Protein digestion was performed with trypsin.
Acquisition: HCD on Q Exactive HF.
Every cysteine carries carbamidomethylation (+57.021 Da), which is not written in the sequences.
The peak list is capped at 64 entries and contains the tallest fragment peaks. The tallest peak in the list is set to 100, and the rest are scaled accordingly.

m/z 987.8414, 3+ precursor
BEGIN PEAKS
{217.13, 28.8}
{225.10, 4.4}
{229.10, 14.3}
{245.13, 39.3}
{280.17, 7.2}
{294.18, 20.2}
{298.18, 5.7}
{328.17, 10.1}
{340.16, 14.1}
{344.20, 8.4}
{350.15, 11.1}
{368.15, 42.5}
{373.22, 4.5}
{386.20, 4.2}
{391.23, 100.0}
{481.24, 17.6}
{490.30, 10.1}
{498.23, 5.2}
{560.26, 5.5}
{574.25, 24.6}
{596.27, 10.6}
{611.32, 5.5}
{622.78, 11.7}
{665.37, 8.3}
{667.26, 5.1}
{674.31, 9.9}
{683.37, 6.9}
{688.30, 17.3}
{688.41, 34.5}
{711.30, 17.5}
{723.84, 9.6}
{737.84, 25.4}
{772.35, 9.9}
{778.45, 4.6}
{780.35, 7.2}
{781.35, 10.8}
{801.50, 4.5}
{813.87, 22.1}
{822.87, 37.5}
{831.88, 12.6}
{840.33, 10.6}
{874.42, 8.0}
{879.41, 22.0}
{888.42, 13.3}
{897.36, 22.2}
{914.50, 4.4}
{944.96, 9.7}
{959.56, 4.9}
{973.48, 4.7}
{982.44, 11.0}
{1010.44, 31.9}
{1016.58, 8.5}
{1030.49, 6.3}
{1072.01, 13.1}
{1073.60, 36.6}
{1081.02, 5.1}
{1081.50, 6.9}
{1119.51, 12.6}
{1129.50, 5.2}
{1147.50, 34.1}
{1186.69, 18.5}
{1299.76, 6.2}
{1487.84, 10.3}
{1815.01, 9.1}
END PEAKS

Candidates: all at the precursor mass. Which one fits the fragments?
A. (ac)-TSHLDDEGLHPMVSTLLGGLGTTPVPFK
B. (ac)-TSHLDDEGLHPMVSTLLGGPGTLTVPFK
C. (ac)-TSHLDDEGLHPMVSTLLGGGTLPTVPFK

(C)

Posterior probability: 99%
Fragment matches:
int. PF-CO: 217.13
int. SH: 225.10
int. PM: 229.10
int. PF: 245.13
int. PTV-H2O: 280.17
y2: 294.18
int. PTV: 298.18
int. PMV: 328.17
a3: 340.16
int. VPF: 344.20
b3-H2O: 350.15
b3: 368.15
y3-H2O: 373.22
y3: 391.23
b4: 481.24
y4: 490.30
b10^2: 574.25
b5: 596.27
b11^2: 622.78
b12^2: 688.30
y6: 688.41
b6: 711.30
b13^2: 737.84
b14-H2O^2: 772.35
b14^2: 781.35
b15-H2O^2: 822.87
b15^2: 831.88
b7: 840.33
b16-H2O^2: 879.41
b16^2: 888.42
b8: 897.36
b17^2: 944.96
y9: 959.56
b18^2: 973.48
a9: 982.44
b9: 1010.44
y10: 1016.58
b20^2: 1030.49
b21-H2O^2: 1072.01
y11: 1073.60
b21^2: 1081.02
a10: 1119.51
b10-H2O: 1129.50
b10: 1147.50
y12: 1186.69
y13: 1299.76
y15: 1487.84
y18: 1815.01